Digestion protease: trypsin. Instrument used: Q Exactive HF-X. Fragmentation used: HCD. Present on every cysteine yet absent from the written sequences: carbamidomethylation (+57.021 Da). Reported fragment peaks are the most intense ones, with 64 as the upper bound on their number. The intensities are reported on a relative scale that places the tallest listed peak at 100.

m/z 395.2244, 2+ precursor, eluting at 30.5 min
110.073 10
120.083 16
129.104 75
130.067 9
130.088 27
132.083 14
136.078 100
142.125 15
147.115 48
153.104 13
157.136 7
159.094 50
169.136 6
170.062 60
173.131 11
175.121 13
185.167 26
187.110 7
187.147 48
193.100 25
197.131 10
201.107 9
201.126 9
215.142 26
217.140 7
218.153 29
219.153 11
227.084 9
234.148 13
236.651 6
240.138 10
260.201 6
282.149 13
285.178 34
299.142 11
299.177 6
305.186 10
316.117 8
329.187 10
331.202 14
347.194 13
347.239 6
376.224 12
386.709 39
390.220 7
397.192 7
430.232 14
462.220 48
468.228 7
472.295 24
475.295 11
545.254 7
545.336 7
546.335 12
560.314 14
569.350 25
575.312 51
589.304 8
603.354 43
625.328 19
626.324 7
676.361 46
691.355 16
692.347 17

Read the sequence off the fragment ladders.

A neutral mass of 788.434 Da follows from the precursor at m/z 395.2244 with charge 2+.

y ladder, read from the C-terminal end, beginning with water plus a proton (19.018):
y1 147.115: +128.097 = K
y2 234.148: +87.033 = S
y3 305.186: +71.038 = A
y4 376.224: +71.038 = A
y5 475.295: +99.071 = V
y6 546.335: +71.040 = A
y7 603.354: +57.019 = G
MH+ - last y ion: 186.09 = W

The sequence assigned to this spectrum is WGAVAASK, and its computed mass is 788.418 Da.

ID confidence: 90%
Peak identities: 129.104 y1-H2O, 159.094 imm W, 147.115 y1, 603.354 y7, 386.709 p-NH3++, 130.088 y1-NH3, 234.148 y2, 376.224 y4, 546.335 y6, 475.295 y5, 329.187 internal VAAS, 305.186 y3, 299.177 internal GAVA